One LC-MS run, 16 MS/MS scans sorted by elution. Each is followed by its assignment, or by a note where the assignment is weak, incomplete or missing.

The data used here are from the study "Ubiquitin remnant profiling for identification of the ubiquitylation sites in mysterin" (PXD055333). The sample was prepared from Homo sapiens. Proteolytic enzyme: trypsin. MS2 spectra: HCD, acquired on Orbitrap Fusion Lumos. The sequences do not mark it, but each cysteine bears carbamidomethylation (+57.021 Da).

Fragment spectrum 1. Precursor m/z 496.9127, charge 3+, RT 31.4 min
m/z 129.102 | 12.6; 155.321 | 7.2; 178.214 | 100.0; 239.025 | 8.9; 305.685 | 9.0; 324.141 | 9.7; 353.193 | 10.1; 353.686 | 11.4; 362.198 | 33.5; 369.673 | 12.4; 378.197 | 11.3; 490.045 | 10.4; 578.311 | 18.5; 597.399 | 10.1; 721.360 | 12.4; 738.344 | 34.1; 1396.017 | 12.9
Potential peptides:
1. GHK[+114.0429]NTVCSLSSGK: 90%
Matched intensity: 27%
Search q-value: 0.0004
Residues whose order the peaks leave open: G1-V6, S8-L9, S10-K13
Labelled peaks:
m/z 129.102 | 12.6 <y1-H2O>; 155.321 | 7.2 <?>; 178.214 | 100.0 <?>; 239.025 | 8.9 <?>; 305.685 | 9.0 <?>; 324.141 | 9.7 <?>; 353.193 | 10.1 <?>; 353.686 | 11.4 <?>; 362.198 | 33.5 <?>; 369.673 | 12.4 <y7(2+)>; 378.197 | 11.3 <y4>; 490.045 | 10.4 <?>; 578.311 | 18.5 <y6>; 597.399 | 10.1 <?>; 721.360 | 12.4 <?>; 738.344 | 34.1 <y7>; 1396.017 | 12.9 <?>

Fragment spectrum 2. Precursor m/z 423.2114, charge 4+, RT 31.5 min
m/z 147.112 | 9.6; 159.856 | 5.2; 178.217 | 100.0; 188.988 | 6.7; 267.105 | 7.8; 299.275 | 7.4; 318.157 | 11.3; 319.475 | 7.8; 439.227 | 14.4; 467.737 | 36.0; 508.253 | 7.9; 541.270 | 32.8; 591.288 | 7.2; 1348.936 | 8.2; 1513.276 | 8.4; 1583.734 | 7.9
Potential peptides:
1. IHQETFGK[+114.0429]SGCRR: 90%
Matched intensity: 39%
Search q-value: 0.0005
Residues whose order the peaks leave open: I1-E4, S9-R13
Labelled peaks:
m/z 147.112 | 9.6 <?>; 159.856 | 5.2 <?>; 178.217 | 100.0 <?>; 188.988 | 6.7 <?>; 267.105 | 7.8 <?>; 299.275 | 7.4 <?>; 318.157 | 11.3 <y5(2+)>; 319.475 | 7.8 <?>; 439.227 | 14.4 <y6(2+)>; 467.737 | 36.0 <y7(2+)>; 508.253 | 7.9 <b4>; 541.270 | 32.8 <y8(2+)>; 591.288 | 7.2 <b5-H2O>; 1348.936 | 8.2 <?>; 1513.276 | 8.4 <?>; 1583.734 | 7.9 <?>

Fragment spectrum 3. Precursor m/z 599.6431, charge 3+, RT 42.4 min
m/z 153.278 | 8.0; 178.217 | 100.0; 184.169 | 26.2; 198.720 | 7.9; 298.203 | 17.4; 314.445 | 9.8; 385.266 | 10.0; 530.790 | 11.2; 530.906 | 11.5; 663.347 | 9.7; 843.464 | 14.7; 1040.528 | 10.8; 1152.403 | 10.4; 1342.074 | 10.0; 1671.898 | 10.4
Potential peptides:
1. ASK[+114.0429]AGEVDVEQHTLAK: 60%
Labelled peaks:
m/z 153.278 | 8.0 <?>; 178.217 | 100.0 <?>; 184.169 | 26.2 <?>; 198.720 | 7.9 <?>; 298.203 | 17.4 <?>; 314.445 | 9.8 <?>; 385.266 | 10.0 <?>; 530.790 | 11.2 <?>; 530.906 | 11.5 <?>; 663.347 | 9.7 <y12(2+)>; 843.464 | 14.7 <?>; 1040.528 | 10.8 <y9>; 1152.403 | 10.4 <?>; 1342.074 | 10.0 <?>; 1671.898 | 10.4 <?>

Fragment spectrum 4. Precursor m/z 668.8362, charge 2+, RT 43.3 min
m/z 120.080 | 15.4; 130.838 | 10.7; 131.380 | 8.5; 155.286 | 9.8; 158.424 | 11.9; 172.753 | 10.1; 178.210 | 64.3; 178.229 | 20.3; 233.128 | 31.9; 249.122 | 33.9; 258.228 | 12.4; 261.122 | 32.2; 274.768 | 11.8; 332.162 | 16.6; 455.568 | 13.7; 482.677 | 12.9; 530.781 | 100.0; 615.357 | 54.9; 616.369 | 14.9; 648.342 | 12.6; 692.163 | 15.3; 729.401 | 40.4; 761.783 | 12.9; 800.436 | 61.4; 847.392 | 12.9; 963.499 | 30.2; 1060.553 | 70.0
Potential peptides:
1. FEPYANPTK[+114.0429]R: 99%
Matched intensity: 66%
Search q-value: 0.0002
Residues whose order the peaks leave open: F1-E2, P7-R10
Labelled peaks:
m/z 120.080 | 15.4 <imm(F)>; 130.838 | 10.7 <?>; 131.380 | 8.5 <?>; 155.286 | 9.8 <?>; 158.424 | 11.9 <?>; 172.753 | 10.1 <?>; 178.210 | 64.3 <?>; 178.229 | 20.3 <?>; 233.128 | 31.9 <PY-CO internal>; 249.122 | 33.9 <a2>; 258.228 | 12.4 <?>; 261.122 | 32.2 <PY internal>; 274.768 | 11.8 <?>; 332.162 | 16.6 <PYA internal>; 455.568 | 13.7 <?>; 482.677 | 12.9 <?>; 530.781 | 100.0 <y8(2+)>; 615.357 | 54.9 <y4>; 616.369 | 14.9 <?>; 648.342 | 12.6 <?>; 692.163 | 15.3 <?>; 729.401 | 40.4 <y5>; 761.783 | 12.9 <?>; 800.436 | 61.4 <y6>; 847.392 | 12.9 <?>; 963.499 | 30.2 <y7>; 1060.553 | 70.0 <y8>

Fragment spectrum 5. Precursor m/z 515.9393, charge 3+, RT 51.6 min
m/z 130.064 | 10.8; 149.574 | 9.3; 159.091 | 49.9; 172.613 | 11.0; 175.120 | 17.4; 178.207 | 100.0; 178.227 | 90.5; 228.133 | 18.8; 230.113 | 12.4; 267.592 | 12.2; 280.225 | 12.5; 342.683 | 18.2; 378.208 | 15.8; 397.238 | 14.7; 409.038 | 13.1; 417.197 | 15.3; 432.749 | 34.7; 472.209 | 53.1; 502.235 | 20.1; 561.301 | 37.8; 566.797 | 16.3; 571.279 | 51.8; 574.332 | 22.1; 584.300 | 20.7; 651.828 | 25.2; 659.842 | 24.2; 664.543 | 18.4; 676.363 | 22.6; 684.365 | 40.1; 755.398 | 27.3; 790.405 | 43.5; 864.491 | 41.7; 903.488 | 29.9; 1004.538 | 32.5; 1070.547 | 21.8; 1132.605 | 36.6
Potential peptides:
1. GAVWGATLNK[+114.0429]DATK: 65%
2. GAVWGATLNKDATK[+114.0429]: 25%
The fragments leave the site open.
Labelled peaks under the best match:
m/z 130.064 | 10.8 <?>; 149.574 | 9.3 <?>; 159.091 | 49.9 <imm(W)>; 172.613 | 11.0 <?>; 175.120 | 17.4 <?>; 178.207 | 100.0 <?>; 178.227 | 90.5 <?>; 228.133 | 18.8 <b3>; 230.113 | 12.4 <GAT internal>; 267.592 | 12.2 <?>; 280.225 | 12.5 <?>; 342.683 | 18.2 <?>; 378.208 | 15.8 <?>; 397.238 | 14.7 <?>; 409.038 | 13.1 <?>; 417.197 | 15.3 <y4-NH3>; 432.749 | 34.7 <?>; 472.209 | 53.1 <?>; 502.235 | 20.1 <?>; 561.301 | 37.8 <?>; 566.797 | 16.3 <y10(2+)>; 571.279 | 51.8 <?>; 574.332 | 22.1 <?>; 584.300 | 20.7 <?>; 651.828 | 25.2 <?>; 659.842 | 24.2 <y11(2+)>; 664.543 | 18.4 <?>; 676.363 | 22.6 <y5>; 684.365 | 40.1 <?>; 755.398 | 27.3 <?>; 790.405 | 43.5 <y6>; 864.491 | 41.7 <?>; 903.488 | 29.9 <y7>; 1004.538 | 32.5 <y8>; 1070.547 | 21.8 <?>; 1132.605 | 36.6 <y10>
Further peaks fit a co-eluting peptide: KLHVSVEALVCHR, 3+, precursor 516.62. Ions: y1 175.120, y3 472.209, y4 571.279, y5 684.365, y6 755.398, b8 864.491, y9 1070.547

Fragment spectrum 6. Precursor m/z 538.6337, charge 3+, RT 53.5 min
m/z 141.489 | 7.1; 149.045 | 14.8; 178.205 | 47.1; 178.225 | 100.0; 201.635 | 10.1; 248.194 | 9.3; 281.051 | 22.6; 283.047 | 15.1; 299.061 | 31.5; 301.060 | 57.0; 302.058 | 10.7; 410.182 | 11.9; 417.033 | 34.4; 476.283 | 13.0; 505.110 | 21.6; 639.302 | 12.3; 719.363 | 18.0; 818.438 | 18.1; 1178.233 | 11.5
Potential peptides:
1. LNQDVLLVNESK[+114.0429]K: 70%
2. LNQDVLLVNESKK[+114.0429]: 15%
The fragments leave the site open.
Labelled peaks under the best match:
m/z 141.489 | 7.1 <?>; 149.045 | 14.8 <?>; 178.205 | 47.1 <?>; 178.225 | 100.0 <?>; 201.635 | 10.1 <?>; 248.194 | 9.3 <?>; 281.051 | 22.6 <?>; 283.047 | 15.1 <?>; 299.061 | 31.5 <?>; 301.060 | 57.0 <?>; 302.058 | 10.7 <?>; 410.182 | 11.9 <?>; 417.033 | 34.4 <?>; 476.283 | 13.0 <y3>; 505.110 | 21.6 <?>; 639.302 | 12.3 <?>; 719.363 | 18.0 <y5>; 818.438 | 18.1 <y6>; 1178.233 | 11.5 <?>

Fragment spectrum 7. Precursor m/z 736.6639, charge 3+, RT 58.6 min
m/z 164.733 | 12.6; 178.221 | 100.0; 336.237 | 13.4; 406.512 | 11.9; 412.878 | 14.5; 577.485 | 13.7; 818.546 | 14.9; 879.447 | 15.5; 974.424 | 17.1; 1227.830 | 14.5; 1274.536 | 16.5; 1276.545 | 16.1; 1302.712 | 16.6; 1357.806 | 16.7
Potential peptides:
1. TSDVTSTK[+114.0429]GNEFEDYCLK: 60%
Labelled peaks:
m/z 164.733 | 12.6 <?>; 178.221 | 100.0 <?>; 336.237 | 13.4 <?>; 406.512 | 11.9 <?>; 412.878 | 14.5 <?>; 577.485 | 13.7 <?>; 818.546 | 14.9 <?>; 879.447 | 15.5 <?>; 974.424 | 17.1 <y7>; 1227.830 | 14.5 <?>; 1274.536 | 16.5 <y10>; 1276.545 | 16.1 <?>; 1302.712 | 16.6 <?>; 1357.806 | 16.7 <?>

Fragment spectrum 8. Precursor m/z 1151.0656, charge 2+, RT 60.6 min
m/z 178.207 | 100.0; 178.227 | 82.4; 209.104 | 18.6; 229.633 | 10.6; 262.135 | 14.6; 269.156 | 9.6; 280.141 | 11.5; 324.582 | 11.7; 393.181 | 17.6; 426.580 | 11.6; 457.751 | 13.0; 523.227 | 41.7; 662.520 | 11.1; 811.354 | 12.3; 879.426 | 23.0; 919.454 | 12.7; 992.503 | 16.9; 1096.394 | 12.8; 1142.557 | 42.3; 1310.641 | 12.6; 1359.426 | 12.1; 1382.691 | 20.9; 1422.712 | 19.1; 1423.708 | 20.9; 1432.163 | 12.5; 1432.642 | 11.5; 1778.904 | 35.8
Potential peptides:
1. HAAENPGK[+114.0429]YNILGTNTIMDK: 90%
Matched intensity: 43%
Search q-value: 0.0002
Residues whose order the peaks leave open: H1-A2, E4-N5, P6-K8, Y9-I11, G13-I17, M18-K20
Labelled peaks:
m/z 178.207 | 100.0 <?>; 178.227 | 82.4 <?>; 209.104 | 18.6 <b2>; 229.633 | 10.6 <?>; 262.135 | 14.6 <?>; 269.156 | 9.6 <?>; 280.141 | 11.5 <b3>; 324.582 | 11.7 <?>; 393.181 | 17.6 <y3>; 426.580 | 11.6 <?>; 457.751 | 13.0 <?>; 523.227 | 41.7 <b5>; 662.520 | 11.1 <?>; 811.354 | 12.3 <?>; 879.426 | 23.0 <y8>; 919.454 | 12.7 <?>; 992.503 | 16.9 <y9>; 1096.394 | 12.8 <?>; 1142.557 | 42.3 <p-NH3(2+)>; 1310.641 | 12.6 <?>; 1359.426 | 12.1 <?>; 1382.691 | 20.9 <y12>; 1422.712 | 19.1 <b12>; 1423.708 | 20.9 <b12 M+1>; 1432.163 | 12.5 <?>; 1432.642 | 11.5 <?>; 1778.904 | 35.8 <y15>

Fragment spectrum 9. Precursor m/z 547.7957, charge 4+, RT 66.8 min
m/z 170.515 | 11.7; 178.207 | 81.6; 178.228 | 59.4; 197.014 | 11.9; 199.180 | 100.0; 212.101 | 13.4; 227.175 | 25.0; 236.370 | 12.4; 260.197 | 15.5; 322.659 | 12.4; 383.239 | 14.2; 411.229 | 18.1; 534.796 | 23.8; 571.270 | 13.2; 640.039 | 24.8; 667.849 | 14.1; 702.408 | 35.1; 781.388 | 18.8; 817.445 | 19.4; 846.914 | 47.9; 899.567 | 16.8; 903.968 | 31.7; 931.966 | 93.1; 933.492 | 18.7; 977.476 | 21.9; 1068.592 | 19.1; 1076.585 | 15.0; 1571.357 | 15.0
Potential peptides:
1. LIVGLMRPPAYCDAK[+114.0429]EIK: 90%
Matched intensity: 49%
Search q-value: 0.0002
Residues whose order the peaks leave open: G4-L5, R7-Y11, A14-E16, I17-K18
Labelled peaks:
m/z 170.515 | 11.7 <?>; 178.207 | 81.6 <?>; 178.228 | 59.4 <?>; 197.014 | 11.9 <?>; 199.180 | 100.0 <a2>; 212.101 | 13.4 <?>; 227.175 | 25.0 <b2>; 236.370 | 12.4 <?>; 260.197 | 15.5 <y2>; 322.659 | 12.4 <?>; 383.239 | 14.2 <b7-H2O(2+)>; 411.229 | 18.1 <?>; 534.796 | 23.8 <?>; 571.270 | 13.2 <?>; 640.039 | 24.8 <?>; 667.849 | 14.1 <?>; 702.408 | 35.1 <y5>; 781.388 | 18.8 <y12(2+)>; 817.445 | 19.4 <y6>; 846.914 | 47.9 <y13(2+)>; 899.567 | 16.8 <?>; 903.968 | 31.7 <?>; 931.966 | 93.1 <y15(2+)>; 933.492 | 18.7 <?>; 977.476 | 21.9 <y7>; 1068.592 | 19.1 <?>; 1076.585 | 15.0 <?>; 1571.357 | 15.0 <?>

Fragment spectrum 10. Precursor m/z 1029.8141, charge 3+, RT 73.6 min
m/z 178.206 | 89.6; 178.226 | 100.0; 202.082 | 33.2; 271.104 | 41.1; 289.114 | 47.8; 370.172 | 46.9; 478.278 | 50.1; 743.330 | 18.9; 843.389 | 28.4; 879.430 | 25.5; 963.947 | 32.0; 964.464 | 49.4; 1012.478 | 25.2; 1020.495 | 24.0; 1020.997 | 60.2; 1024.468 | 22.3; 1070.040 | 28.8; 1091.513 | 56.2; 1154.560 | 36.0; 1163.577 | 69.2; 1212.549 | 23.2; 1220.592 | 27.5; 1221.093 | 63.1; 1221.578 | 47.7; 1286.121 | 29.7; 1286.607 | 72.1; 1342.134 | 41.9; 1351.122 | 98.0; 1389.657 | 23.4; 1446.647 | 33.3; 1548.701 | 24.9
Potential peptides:
1. SNSVEMDWVLK[+114.0429]HTGPNSPDTANDGFVR: 90%
Matched intensity: 47%
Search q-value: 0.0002
Residues whose order the peaks leave open: S1-N2, V4-E5, D7-W8, K11-T13, P15-S17, P18-D19, T20-D23, G24-R27
Labelled peaks:
m/z 178.206 | 89.6 <?>; 178.226 | 100.0 <?>; 202.082 | 33.2 <b2>; 271.104 | 41.1 <b3-H2O>; 289.114 | 47.8 <b3>; 370.172 | 46.9 <b4-H2O>; 478.278 | 50.1 <y4>; 743.330 | 18.9 <?>; 843.389 | 28.4 <?>; 879.430 | 25.5 <y8>; 963.947 | 32.0 <y17(2+)>; 964.464 | 49.4 <?>; 1012.478 | 25.2 <?>; 1020.495 | 24.0 <y18(2+)>; 1020.997 | 60.2 <?>; 1024.468 | 22.3 <?>; 1070.040 | 28.8 <y19(2+)>; 1091.513 | 56.2 <y10>; 1154.560 | 36.0 <y20-NH3(2+)>; 1163.577 | 69.2 <?>; 1212.549 | 23.2 <?>; 1220.592 | 27.5 <y21(2+)>; 1221.093 | 63.1 <y21(2+) M+1>; 1221.578 | 47.7 <?>; 1286.121 | 29.7 <y22(2+)>; 1286.607 | 72.1 <?>; 1342.134 | 41.9 <y23-NH3(2+)>; 1351.122 | 98.0 <?>; 1389.657 | 23.4 <y13>; 1446.647 | 33.3 <y14>; 1548.701 | 24.9 <?>

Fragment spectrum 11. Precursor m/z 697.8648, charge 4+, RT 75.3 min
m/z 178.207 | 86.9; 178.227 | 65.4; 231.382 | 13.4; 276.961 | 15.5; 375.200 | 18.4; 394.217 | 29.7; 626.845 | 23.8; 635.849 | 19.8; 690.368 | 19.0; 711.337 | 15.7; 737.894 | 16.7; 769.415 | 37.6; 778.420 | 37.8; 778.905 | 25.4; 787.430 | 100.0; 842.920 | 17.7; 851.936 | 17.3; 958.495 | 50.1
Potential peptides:
1. ETAK[+114.0429]RPVGGFLLDGFQGNPTTLEAR: 90%
Matched intensity: 58%
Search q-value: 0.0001
Residues whose order the peaks leave open: E1-L11, L12-G14, G17-N18, T20-L22, E23-R25
Labelled peaks:
m/z 178.207 | 86.9 <?>; 178.227 | 65.4 <?>; 231.382 | 13.4 <?>; 276.961 | 15.5 <?>; 375.200 | 18.4 <y3>; 394.217 | 29.7 <y7(2+)>; 626.845 | 23.8 <b11-H2O(2+)>; 635.849 | 19.8 <b11(2+)>; 690.368 | 19.0 <y6>; 711.337 | 15.7 <?>; 737.894 | 16.7 <?>; 769.415 | 37.6 <y7-H2O>; 778.420 | 37.8 <b14(2+)>; 778.905 | 25.4 <?>; 787.430 | 100.0 <y7>; 842.920 | 17.7 <?>; 851.936 | 17.3 <b15(2+)>; 958.495 | 50.1 <y9>

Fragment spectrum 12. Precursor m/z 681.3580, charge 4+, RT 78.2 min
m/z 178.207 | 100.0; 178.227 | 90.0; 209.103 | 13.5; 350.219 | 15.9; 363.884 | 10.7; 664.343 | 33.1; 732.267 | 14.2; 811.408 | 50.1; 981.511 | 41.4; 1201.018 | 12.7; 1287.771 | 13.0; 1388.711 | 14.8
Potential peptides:
1. VLHAAASAGEHEK[+114.0429]VVQGLFDNFLR: 60%
Labelled peaks:
m/z 178.207 | 100.0 <?>; 178.227 | 90.0 <?>; 209.103 | 13.5 <?>; 350.219 | 15.9 <b3>; 363.884 | 10.7 <?>; 664.343 | 33.1 <y5>; 732.267 | 14.2 <?>; 811.408 | 50.1 <y6>; 981.511 | 41.4 <y8>; 1201.018 | 12.7 <?>; 1287.771 | 13.0 <?>; 1388.711 | 14.8 <?>

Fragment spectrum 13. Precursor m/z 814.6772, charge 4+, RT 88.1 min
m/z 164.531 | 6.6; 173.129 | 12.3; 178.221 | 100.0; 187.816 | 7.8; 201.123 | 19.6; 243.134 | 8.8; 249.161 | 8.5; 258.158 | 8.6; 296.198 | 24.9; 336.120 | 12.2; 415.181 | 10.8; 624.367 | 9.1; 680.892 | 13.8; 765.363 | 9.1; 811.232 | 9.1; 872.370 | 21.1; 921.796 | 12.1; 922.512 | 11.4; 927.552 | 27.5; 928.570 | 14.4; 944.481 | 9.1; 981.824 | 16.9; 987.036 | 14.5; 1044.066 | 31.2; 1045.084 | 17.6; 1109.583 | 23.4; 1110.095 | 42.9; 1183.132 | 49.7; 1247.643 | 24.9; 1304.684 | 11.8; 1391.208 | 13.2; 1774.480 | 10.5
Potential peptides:
1. LSIYGDLEFMNEQK[+114.0429]LNRYPASSLVVVR: 90%
Matched intensity: 46%
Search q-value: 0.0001
Residues whose order the peaks leave open: L1-S2, I3-L7, Q13-L15, N16-Y18, P19-R27
Labelled peaks:
m/z 164.531 | 6.6 <?>; 173.129 | 12.3 <a2>; 178.221 | 100.0 <?>; 187.816 | 7.8 <?>; 201.123 | 19.6 <b2>; 243.134 | 8.8 <LE internal>; 249.161 | 8.5 <?>; 258.158 | 8.6 <?>; 296.198 | 24.9 <b3-H2O>; 336.120 | 12.2 <YGD internal>; 415.181 | 10.8 <GDLE internal>; 624.367 | 9.1 <?>; 680.892 | 13.8 <y12(2+)>; 765.363 | 9.1 <?>; 811.232 | 9.1 <?>; 872.370 | 21.1 <?>; 921.796 | 12.1 <?>; 922.512 | 11.4 <y15(2+)>; 927.552 | 27.5 <y9>; 928.570 | 14.4 <?>; 944.481 | 9.1 <?>; 981.824 | 16.9 <?>; 987.036 | 14.5 <y16(2+)>; 1044.066 | 31.2 <y17(2+)>; 1045.084 | 17.6 <?>; 1109.583 | 23.4 <y18(2+)>; 1110.095 | 42.9 <?>; 1183.132 | 49.7 <y19(2+)>; 1247.643 | 24.9 <y20(2+)>; 1304.684 | 11.8 <?>; 1391.208 | 13.2 <?>; 1774.480 | 10.5 <?>

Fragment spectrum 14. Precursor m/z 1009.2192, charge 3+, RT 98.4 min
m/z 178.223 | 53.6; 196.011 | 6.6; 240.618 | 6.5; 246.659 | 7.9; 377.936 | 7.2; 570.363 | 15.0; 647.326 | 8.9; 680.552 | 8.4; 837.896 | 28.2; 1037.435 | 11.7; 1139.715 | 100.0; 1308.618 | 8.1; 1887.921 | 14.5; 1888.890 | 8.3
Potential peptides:
1. AFSEADMERPLQELGLVPSAVLIVAK[+114.0429]K: 50%
2. AFSEADMERPLQELGLVPSAVLIVAKK[+114.0429]: 5%
The fragments leave the site open.
Labelled peaks under the best match:
m/z 178.223 | 53.6 <?>; 196.011 | 6.6 <?>; 240.618 | 6.5 <?>; 246.659 | 7.9 <?>; 377.936 | 7.2 <?>; 570.363 | 15.0 <y10(2+)>; 647.326 | 8.9 <?>; 680.552 | 8.4 <?>; 837.896 | 28.2 <b15(2+)>; 1037.435 | 11.7 <b9>; 1139.715 | 100.0 <y10>; 1308.618 | 8.1 <?>; 1887.921 | 14.5 <?>; 1888.890 | 8.3 <?>

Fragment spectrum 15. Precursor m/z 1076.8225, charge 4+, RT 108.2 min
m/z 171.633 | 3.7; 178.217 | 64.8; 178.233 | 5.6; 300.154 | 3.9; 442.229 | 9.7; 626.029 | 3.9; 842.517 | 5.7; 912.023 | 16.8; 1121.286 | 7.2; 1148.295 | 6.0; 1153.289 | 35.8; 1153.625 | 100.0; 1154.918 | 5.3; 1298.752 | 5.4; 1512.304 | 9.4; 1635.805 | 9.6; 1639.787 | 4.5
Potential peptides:
1. AEVAAIYEPPQIGTQNSLELLEDPKAEVVDEIAAK[+114.0429]LGLR: 55%
Labelled peaks:
m/z 171.633 | 3.7 <?>; 178.217 | 64.8 <?>; 178.233 | 5.6 <?>; 300.154 | 3.9 <b3>; 442.229 | 9.7 <b5>; 626.029 | 3.9 <?>; 842.517 | 5.7 <y7>; 912.023 | 16.8 <y16(2+)>; 1121.286 | 7.2 <?>; 1148.295 | 6.0 <?>; 1153.289 | 35.8 <y31(3+)>; 1153.625 | 100.0 <y31(3+) M+1>; 1154.918 | 5.3 <?>; 1298.752 | 5.4 <y11>; 1512.304 | 9.4 <?>; 1635.805 | 9.6 <?>; 1639.787 | 4.5 <?>

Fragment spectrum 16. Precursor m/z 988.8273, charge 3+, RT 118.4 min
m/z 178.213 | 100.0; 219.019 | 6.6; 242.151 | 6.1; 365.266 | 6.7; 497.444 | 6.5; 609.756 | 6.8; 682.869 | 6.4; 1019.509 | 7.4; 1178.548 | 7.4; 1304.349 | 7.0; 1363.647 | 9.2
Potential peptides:
1. GLAFIQDPDGYWIEILNPNK[+114.0429]MATLM: 60%
Labelled peaks:
m/z 178.213 | 100.0 <?>; 219.019 | 6.6 <?>; 242.151 | 6.1 <b3>; 365.266 | 6.7 <?>; 497.444 | 6.5 <?>; 609.756 | 6.8 <?>; 682.869 | 6.4 <?>; 1019.509 | 7.4 <y8>; 1178.548 | 7.4 <?>; 1304.349 | 7.0 <?>; 1363.647 | 9.2 <b12>